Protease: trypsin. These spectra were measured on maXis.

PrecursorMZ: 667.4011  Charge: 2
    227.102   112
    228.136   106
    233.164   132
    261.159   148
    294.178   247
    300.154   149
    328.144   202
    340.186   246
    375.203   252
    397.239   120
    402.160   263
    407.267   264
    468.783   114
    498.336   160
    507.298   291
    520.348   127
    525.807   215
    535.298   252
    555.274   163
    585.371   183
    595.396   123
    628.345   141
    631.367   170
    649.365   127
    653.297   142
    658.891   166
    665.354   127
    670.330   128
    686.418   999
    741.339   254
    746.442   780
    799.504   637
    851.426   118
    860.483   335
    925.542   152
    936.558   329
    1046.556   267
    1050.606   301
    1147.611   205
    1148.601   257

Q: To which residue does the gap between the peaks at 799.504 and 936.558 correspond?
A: Peak-to-peak difference 137.054; matches histidine (H), residue mass 137.059.

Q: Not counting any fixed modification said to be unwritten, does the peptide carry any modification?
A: None.

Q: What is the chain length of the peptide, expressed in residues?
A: 12 amino acid residues.

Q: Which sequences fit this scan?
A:
1. ALVNHLTSPLLR, 99%

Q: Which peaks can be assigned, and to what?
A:
498.336  y4
585.371  y5
686.418  y6
799.504  y7
936.558  y8
468.783  y8++
1050.606  y9
525.807  y9++
535.298  b5
658.891  p-NH3++

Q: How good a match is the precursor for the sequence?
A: Calc. m/z 667.4012, error -0.1 ppm.

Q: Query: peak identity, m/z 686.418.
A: The m/z 686.418 peak is y6, meaning the last 6 residues (TSPLLR), charge 1+.

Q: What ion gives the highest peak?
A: The peak at m/z 686.418 is assigned to y6, which represents the last 6 residues (TSPLLR), charge 1+.